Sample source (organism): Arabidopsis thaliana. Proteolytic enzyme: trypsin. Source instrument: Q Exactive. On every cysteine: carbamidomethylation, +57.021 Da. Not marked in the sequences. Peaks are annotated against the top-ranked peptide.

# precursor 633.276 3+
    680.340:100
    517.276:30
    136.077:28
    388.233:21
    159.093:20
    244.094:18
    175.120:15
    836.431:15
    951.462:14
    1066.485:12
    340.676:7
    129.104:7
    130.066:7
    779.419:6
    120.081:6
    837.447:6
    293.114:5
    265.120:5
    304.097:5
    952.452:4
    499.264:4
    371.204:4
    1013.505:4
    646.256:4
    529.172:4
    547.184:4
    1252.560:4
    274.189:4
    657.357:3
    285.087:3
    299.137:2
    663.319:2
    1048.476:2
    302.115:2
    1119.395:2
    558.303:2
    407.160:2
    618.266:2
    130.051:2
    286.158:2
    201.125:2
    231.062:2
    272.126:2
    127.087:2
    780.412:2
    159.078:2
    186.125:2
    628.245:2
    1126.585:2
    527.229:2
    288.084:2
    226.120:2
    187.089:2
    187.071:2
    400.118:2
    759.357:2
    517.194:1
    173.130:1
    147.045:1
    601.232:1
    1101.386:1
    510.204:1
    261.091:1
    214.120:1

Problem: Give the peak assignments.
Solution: y1 (175.12) | y2 (274.19) | y3 (388.23) | y4 (517.28) | y5 (680.34) | y5^2 (340.68) | y7 (836.43) | y8 (951.46) | y9 (1066.49) | y10 (1252.56) | b3 (244.09) | b6 (547.18) | b7 (646.26) | y3-17 (371.20) | y4-18 (499.26) | y5-17 (663.32) | y9-18 (1048.48) | b6-18 (529.17) | b7-18 (628.25) | int GE-28 (159.08) | int NV-28 (186.13) | int GE (187.07) | int NV (214.12) | int DD (231.06) | int EM (261.09) | int YE-28 (265.12) | int GDV (272.13) | int VW (286.16) | int DDG (288.08) | int YE (293.11) | int WD (302.12) | int MGD (304.10) | int YEN (407.16) | imm(Y) (136.08) | imm(W) (159.09)

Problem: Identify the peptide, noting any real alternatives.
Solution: GGEMGDVWDDGVYENVR
Match confidence: confident

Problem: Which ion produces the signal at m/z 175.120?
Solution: The identity of the m/z 175.120 peak is y1: the last residue (R), charge 1+.

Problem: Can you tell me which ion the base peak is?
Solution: It is y5 at m/z 680.340: the last 5 residues (YENVR), charge 1+.

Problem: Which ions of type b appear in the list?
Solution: b3, b6 and b7.